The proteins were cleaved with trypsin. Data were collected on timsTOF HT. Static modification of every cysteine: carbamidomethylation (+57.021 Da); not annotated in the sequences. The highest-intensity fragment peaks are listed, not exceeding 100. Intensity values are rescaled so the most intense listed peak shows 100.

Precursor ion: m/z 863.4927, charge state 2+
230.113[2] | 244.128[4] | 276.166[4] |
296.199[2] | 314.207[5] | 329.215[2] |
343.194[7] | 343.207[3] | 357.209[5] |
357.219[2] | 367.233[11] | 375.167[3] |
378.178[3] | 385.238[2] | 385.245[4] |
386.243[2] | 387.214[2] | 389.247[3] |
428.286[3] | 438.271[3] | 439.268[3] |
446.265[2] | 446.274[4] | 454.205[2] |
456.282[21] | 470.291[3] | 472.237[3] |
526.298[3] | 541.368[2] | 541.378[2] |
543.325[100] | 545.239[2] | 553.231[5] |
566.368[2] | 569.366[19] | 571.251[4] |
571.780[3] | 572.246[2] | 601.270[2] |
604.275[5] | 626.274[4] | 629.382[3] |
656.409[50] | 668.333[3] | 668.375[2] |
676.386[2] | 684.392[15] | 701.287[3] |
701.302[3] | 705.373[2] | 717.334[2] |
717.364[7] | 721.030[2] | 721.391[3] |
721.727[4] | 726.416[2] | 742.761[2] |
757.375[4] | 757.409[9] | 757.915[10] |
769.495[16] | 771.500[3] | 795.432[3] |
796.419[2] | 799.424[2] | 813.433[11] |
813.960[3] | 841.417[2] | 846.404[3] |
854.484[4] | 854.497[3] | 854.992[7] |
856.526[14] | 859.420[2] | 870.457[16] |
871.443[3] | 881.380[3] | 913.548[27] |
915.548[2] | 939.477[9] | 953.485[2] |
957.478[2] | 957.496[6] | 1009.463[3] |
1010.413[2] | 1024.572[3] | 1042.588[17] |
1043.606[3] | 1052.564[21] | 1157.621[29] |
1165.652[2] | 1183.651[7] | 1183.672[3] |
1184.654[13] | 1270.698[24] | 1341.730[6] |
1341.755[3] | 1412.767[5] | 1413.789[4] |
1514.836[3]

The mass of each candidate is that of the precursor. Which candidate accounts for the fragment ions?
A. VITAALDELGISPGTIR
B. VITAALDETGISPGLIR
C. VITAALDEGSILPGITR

VITAALDEGSILPGITR, option C. Series b and y, matched ions: 18 for A, 14 for B and 24 for C.

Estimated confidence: 99%
Fragment annotation: y_2 276.166; y_3 389.247; y_4 446.274; y_5 543.325; y_6 656.409; y_7 769.495; y_8 856.526; y_9 913.548; y_10 1042.588; y_11 1157.621; y_12 1270.698; y_13 1341.730; y_14 1412.767; y_15^2 757.409; y_16^2 813.960; b_3 314.207; b_4 385.245; b_5 456.282; b_6 569.366; b_7 684.392; b_8 813.433; b_9 870.457; b_10 957.496; b_12 1183.651; y_5-NH3 526.298; y_10-H2O 1024.572; b_3-H2O 296.199; b_4-H2O 367.233; b_5-H2O 438.271; b_8-H2O 795.432; b_10-H2O 939.477; b_11-H2O 1052.564; b_12-H2O 1165.652; a_5 428.286; a_6 541.368; precursor-H2O^2 854.484; internal TAA 244.128; y_15^2 13C 757.915; precursor-H2O^2 13C 854.992